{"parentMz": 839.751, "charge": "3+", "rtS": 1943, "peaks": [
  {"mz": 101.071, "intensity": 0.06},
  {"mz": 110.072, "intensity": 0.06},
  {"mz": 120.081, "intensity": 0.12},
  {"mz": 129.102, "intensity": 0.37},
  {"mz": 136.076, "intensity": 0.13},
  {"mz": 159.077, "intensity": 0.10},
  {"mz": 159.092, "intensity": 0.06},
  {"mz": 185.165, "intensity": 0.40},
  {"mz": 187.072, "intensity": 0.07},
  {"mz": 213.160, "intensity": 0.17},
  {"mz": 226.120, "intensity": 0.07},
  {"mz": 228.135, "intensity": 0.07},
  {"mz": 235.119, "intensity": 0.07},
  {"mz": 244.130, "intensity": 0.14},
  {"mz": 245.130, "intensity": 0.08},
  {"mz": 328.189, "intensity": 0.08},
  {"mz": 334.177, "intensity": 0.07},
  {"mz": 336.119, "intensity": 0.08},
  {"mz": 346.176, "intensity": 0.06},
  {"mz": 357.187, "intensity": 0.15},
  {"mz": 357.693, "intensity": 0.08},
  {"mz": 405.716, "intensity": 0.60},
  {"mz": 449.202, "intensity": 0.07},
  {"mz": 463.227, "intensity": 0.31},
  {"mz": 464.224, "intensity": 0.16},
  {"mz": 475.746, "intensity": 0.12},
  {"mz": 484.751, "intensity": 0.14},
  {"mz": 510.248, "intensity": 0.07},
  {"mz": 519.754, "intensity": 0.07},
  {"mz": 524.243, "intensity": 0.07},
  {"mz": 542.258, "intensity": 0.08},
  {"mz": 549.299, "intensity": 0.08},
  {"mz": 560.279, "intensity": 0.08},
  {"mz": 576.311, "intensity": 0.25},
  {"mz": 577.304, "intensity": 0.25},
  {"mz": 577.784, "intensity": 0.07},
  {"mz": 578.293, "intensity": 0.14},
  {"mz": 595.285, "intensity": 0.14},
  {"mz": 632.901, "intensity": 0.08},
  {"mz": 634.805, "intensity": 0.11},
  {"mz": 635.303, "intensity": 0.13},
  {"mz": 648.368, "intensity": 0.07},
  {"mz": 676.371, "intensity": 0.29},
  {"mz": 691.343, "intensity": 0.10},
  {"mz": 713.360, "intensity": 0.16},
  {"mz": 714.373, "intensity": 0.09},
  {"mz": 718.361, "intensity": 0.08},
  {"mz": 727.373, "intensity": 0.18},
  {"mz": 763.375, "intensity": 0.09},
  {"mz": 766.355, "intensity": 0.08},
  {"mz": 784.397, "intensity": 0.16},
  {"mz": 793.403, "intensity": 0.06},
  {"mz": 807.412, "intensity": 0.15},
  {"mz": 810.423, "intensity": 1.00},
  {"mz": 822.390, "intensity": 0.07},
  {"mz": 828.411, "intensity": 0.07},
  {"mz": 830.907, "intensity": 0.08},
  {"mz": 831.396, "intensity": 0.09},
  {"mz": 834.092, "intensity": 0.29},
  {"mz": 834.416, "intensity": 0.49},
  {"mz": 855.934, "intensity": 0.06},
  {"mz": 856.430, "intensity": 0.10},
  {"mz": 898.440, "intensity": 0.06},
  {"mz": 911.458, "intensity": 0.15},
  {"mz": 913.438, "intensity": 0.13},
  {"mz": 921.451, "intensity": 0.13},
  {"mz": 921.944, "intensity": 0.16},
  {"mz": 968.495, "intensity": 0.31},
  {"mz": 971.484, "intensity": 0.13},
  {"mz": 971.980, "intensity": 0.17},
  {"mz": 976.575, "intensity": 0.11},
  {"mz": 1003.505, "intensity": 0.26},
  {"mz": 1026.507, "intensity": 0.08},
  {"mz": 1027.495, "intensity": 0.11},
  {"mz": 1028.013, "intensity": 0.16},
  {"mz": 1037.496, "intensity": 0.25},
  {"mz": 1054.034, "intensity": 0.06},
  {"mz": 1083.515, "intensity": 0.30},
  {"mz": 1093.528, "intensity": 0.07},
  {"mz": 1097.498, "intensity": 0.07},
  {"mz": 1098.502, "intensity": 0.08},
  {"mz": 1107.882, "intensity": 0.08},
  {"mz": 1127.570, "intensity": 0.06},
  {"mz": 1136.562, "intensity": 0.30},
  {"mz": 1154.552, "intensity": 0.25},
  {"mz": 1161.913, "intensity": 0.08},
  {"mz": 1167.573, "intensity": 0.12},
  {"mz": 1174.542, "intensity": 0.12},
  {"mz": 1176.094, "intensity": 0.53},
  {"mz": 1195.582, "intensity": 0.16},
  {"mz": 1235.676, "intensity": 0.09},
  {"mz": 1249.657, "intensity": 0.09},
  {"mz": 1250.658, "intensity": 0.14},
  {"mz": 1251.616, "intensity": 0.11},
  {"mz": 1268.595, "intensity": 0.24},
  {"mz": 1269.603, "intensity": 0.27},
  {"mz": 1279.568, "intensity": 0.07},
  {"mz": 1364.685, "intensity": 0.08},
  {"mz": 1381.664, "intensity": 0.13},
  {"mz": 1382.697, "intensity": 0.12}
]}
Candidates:
1. KDGYLVMTEVLNADGTPHLSNSR (prob. 99%)
Modifications: none
Backbone bonds with an ion: 15 of 22
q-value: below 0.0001
Protein match: Glutamine synthetase (Celly_2396, F0RH09)
Position in protein: 71-93
Neutral mass: 2516.231 Da
Order not fixed by the main ion series: K1-D2, G3-L5, T8-E9, S20-R23
Peak assignments: y(4) 463.227, y(5) 576.311, y(6) 713.360, y(6)²⁺ 357.187, y(7) 810.423, y(7)²⁺ 405.716, y(8) 911.458, y(9) 968.495, y(9)²⁺ 484.751, y(10) 1083.515, y(10)²⁺ 542.258, y(11) 1154.552, y(11)²⁺ 577.784, y(12) 1268.595, y(12)²⁺ 634.805, y(13) 1381.664, y(13)²⁺ 691.343, y(16)²⁺ 855.934, y(17)²⁺ 921.451, b(2) 244.130, b(5) 577.304, b(6) 676.371, b(7) 807.412, b(9) 1037.496, b(10) 1136.562, b(11) 1249.657, b(18)²⁺ 971.484, b(19)²⁺ 1028.013, y(7)-NH3 793.403, y(9)-H2O²⁺ 475.746, b(2)-H2O 226.120, b(5)-NH3 560.279, b(9)-H2O²⁺ 510.248, prec-NH3³⁺ 834.092, internal-GT 159.077, internal-LV-CO 185.165, internal-AD 187.072, internal-LV 213.160, internal-LN 228.135, internal-PH 235.119, internal-GYL 334.177, internal-DGY 336.119, internal-DGYL 449.202, H immonium 110.072, Y immonium 136.076, y(12)²⁺+i 635.303, y(16)²⁺+i 856.430, b(18)²⁺+i 971.980, y(12)+i 1269.603

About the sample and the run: Organisms in this study: Cellulophaga lytica and Pseudosulfitobacter pseudonitzschiae. Recorded for this sample: material: cells from agar colonies; medium: RMAR agar (1.2% agar). Protein digestion was performed with trypsin. Fragment spectra were generated by HCD and measured on Orbitrap Exploris 480.